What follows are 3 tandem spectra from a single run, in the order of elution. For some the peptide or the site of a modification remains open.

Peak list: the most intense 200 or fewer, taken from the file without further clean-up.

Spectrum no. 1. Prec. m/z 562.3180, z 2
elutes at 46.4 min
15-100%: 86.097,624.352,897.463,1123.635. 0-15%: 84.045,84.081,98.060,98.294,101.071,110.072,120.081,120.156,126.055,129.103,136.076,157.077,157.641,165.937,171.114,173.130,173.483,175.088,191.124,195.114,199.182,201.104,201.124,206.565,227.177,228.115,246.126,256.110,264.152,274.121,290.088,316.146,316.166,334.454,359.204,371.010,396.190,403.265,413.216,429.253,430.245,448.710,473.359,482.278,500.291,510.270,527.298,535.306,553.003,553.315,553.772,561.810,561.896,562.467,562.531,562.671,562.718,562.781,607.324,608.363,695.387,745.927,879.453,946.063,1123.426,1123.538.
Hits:
1) KQPGAAAAPAGGK (very low, 30%)
2) SQRKPPARPS (very low, 20%)
Another sequence also explains some of the peaks.
Ion assignments, taking the likeliest candidate: 84.045 = immonium Q-NH3; 84.081 = immonium K-NH3; 101.071 = immonium Q; 129.103 = y_1-H2O; 429.253 = y_5; 482.278 = b_5; 500.291 = y_6; 535.306 = b_6-H2O; 553.315 = b_6; 607.324 = b_7-NH3; 624.352 = b_7; 695.387 = b_8; 1123.635 = parent

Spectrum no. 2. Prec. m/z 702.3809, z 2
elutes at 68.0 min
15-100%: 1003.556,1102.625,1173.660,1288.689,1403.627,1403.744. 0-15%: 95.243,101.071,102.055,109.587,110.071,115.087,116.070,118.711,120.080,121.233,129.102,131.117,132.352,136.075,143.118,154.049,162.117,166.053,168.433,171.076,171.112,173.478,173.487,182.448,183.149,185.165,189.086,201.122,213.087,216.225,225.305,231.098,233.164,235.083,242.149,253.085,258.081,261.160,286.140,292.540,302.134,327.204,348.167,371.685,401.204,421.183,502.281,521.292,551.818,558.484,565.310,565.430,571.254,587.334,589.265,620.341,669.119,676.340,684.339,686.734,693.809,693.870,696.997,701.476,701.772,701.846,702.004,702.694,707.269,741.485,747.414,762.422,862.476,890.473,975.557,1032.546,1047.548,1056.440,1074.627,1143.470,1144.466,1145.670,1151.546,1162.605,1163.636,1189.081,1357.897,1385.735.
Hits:
1) IQYDRTLLVADP (high, 95%)
Elemental formula: C63H102N16O20
Theoretical neutral mass: 1402.7456 Da
Error: +1.2 ppm
Matched intensity: 55%
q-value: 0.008
Ion assignments: 101.071 = immonium Q; 116.070 = y_1; 136.075 = immonium Y; 143.118 = int VA-CO; 171.112 = int VA; 213.087 = y_2-H2O; 231.098 = y_2; 242.149 = b_2; 286.140 = int VAD; 302.134 = y_3; 401.204 = y_4; 502.281 = b_8²⁺; 551.818 = b_9²⁺; 587.334 = b_10²⁺; 676.340 = b_5; 693.870 = parent-NH3²⁺; 862.476 = a_7; 890.473 = b_7; 975.557 = a_8; 1003.556 = b_8; 1074.627 = a_9; 1102.625 = b_9; 1145.670 = a_10; 1162.605 = y_10; 1173.660 = b_10; 1288.689 = b_11; 1403.744 = parent

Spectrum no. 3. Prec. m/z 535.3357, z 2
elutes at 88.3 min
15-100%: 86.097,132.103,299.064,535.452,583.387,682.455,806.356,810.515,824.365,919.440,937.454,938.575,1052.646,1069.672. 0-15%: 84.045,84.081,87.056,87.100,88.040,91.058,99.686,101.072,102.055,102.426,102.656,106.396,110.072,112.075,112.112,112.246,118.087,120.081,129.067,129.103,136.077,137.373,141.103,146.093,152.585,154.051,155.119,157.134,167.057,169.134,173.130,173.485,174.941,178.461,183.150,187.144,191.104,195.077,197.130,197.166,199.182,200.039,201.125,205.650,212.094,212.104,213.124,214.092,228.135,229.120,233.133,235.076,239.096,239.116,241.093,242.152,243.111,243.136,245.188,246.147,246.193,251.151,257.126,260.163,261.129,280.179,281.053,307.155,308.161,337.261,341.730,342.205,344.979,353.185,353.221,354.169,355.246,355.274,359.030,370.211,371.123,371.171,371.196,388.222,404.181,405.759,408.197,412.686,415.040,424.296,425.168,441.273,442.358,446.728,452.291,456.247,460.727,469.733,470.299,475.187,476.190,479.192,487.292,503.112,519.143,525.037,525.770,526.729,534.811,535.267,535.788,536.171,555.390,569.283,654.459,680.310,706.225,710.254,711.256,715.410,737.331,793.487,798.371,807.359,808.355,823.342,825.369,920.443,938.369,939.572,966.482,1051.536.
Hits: unassigned

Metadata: Biological source: Homo sapiens. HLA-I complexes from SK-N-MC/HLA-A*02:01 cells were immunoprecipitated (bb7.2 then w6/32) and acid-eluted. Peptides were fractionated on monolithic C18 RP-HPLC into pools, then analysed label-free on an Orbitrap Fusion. Recorded for this sample: run type: fraction series; strain: SK-N-MC expressing HLA-A*02:01; material: cells; health: Ewing sarcoma; treatment: untreated; extract: HLA class I peptides (bb7.2 immunoprecipitation); fraction: 2. Data were acquired on peptides that had not been treated with a protease. Recorded on Orbitrap Fusion.